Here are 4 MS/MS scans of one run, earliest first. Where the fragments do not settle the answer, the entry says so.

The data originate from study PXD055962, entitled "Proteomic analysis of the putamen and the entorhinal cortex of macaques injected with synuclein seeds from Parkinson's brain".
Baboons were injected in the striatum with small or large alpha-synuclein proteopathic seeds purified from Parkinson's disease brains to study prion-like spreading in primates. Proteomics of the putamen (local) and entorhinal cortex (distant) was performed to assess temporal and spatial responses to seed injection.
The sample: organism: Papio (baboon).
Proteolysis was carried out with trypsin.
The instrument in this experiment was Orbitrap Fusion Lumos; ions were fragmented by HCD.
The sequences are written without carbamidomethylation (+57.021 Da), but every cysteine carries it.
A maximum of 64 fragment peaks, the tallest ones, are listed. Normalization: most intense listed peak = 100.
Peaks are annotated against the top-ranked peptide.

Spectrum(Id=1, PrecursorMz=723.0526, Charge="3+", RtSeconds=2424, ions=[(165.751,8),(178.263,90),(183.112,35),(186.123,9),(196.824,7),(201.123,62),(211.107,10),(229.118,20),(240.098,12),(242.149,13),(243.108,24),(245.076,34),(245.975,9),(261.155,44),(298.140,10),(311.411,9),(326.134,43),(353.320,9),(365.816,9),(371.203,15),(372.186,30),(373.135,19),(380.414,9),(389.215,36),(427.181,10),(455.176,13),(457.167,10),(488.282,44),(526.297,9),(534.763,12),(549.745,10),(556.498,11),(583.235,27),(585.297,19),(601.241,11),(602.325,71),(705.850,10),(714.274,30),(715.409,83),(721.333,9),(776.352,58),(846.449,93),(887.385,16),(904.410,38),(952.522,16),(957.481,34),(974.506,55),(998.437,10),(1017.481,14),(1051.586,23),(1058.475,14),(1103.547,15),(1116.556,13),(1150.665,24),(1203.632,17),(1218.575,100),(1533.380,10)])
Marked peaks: 526.297 = b11++, 776.352 = y7+, 887.385 = y8-NH3+, 904.410 = y8+, 952.522 = b10+, 1017.481 = y9+, 1051.586 = b11+, 1116.556 = y10+, 1150.665 = b12+
Top hit: KNPAVQAGSVVVLQGGEETQR
Estimated probability: 90%
Apparently also in the isolation window: EVDEQMLNVQNK, charge 2, m/z 723.85; its peaks: 229.118 = b2+, 261.155 = y2+, 389.215 = y3+, 488.282 = y4+, 601.241 = b5+, 602.325 = y5+, 715.409 = y6+, 846.449 = y7+, 974.506 = y8+, 1058.475 = b9+, 1103.547 = y9+, 1218.575 = y10+

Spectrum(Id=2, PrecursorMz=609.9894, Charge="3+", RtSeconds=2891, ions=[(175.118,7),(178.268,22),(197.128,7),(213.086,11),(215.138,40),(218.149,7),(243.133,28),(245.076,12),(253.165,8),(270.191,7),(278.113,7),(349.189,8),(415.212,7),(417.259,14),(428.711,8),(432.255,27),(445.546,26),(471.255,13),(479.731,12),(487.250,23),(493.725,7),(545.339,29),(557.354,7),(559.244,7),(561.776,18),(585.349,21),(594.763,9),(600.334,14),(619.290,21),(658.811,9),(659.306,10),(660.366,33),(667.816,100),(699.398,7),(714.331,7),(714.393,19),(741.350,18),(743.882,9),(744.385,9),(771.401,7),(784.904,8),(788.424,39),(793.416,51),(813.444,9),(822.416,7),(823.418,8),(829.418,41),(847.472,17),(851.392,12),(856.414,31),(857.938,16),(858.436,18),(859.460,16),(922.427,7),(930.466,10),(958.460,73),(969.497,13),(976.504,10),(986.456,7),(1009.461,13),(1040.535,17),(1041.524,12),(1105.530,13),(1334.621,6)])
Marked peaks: 175.118 = y1+, 215.138 = a2+, 243.133 = b2+, 428.711 = b7++, 432.255 = y4+, 545.339 = y5+, 660.366 = y6+, 743.882 = y13++, 744.385 = y13++ iso1, 771.401 = y7-NH3+, 784.904 = y14-NH3++, 788.424 = y7+, 793.416 = y14++, 856.414 = b7+, 857.938 = y15++, 858.436 = y15++ iso1, 859.460 = y8+, 969.497 = b8+, 1040.535 = b9+
Top hit: LEVERDNLAQDLGTVR
Estimated probability: 99%
Apparently also in the isolation window: LRFPAEDEFPDLSAHNNHMAK, charge 4, m/z 610.54; its peaks: 218.149 = y2+, 270.191 = b2+, 349.189 = y3+, 417.259 = b3+, 585.349 = b5+, 714.331 = y6+, 714.393 = b6+, 829.418 = b7+, 851.392 = y7+, 922.427 = y8+, 958.460 = b8+, 1009.461 = y9+, 1105.530 = b9+, 1334.621 = y12+

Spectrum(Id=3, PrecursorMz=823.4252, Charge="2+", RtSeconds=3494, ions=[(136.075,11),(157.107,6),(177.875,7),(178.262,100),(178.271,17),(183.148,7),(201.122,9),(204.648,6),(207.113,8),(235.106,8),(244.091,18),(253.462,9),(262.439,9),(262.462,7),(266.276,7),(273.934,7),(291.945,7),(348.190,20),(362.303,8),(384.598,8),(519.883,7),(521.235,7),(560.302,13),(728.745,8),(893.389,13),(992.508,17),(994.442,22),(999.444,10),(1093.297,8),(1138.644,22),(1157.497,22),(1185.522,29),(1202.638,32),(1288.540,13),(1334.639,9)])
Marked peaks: 201.122 = b2+, 992.508 = y9+, 1138.644 = y11-CH4SO+, 1202.638 = y11+
Top hit: SLDGAPIGVVDQSLM[Oxidation]K
Estimated probability: 60%
Alternatives: other (confidence 40%)

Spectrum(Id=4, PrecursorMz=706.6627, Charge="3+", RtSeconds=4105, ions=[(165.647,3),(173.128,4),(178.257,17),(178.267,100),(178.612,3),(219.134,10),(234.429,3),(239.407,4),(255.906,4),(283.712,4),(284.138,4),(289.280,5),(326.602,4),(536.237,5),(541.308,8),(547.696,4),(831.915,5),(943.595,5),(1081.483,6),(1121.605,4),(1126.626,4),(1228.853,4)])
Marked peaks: 219.134 = y2+, 536.237 = b5+
Top hit: ASYDVSDSGQLEHVQPWSI
Estimated probability: 60%
Alternatives: other (confidence 40%)